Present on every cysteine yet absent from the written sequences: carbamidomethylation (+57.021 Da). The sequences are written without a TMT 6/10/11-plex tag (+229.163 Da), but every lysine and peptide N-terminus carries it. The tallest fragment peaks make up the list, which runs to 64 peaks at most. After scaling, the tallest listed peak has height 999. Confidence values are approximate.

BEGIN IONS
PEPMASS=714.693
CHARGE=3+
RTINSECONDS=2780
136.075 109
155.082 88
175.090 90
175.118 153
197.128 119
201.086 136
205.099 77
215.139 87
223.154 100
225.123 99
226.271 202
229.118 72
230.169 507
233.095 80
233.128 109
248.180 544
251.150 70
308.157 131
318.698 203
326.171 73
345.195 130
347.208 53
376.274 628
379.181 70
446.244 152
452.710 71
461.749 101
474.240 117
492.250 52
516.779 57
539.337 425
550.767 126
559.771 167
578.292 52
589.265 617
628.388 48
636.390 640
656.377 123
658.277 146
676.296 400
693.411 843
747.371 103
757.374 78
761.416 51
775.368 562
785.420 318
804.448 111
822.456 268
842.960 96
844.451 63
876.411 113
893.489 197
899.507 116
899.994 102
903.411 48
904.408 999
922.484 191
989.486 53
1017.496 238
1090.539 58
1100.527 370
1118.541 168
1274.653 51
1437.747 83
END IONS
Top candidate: DEN(deam)SVELTMAEGPYK
Reliability: 99%
Other possibilities: none close
Modified residues: deamidation on N3
Molecular formula: C87[13C]8H150N18[15N]2O33S
Matched intensity: 69%
Backbone bonds with an ion: 14 of 14
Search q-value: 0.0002
Source protein: Neutral alpha-glucosidase AB (GANAB, Q14697)
Neutral mass: 2141.057 Da
Explained peaks:
y1 376.274
y2 539.337
y3 636.390
y3^2 318.698
y4 693.411
y4^2 347.208
y5 822.456
y6 893.489
b1 345.195
b2 474.240
b3 589.265
b4 676.296
b5 775.368
b6 904.408
b7 1017.496
b8 1118.541
y5-18 804.448
b8-18 1100.527
a2 446.244
a5 747.371
a6 876.411
a8 1090.539
internal GP 155.082
internal LT-18 197.128
internal AE 201.086
internal TM-28 205.099
internal LT 215.139
internal VE 229.118
internal TM 233.095
imm Y 136.075
tag ion 230.169

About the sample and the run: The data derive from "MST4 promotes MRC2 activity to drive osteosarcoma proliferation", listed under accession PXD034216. Source species: Homo sapiens. Conditions of this sample: strain: SaOS-2; material: osteosarcoma cells; tmt mix: MST4 overexpression and empty vector control, three replicates each. Enzymatic digestion was performed using trypsin. Mass spectrometer Orbitrap Fusion, fragmentation HCD.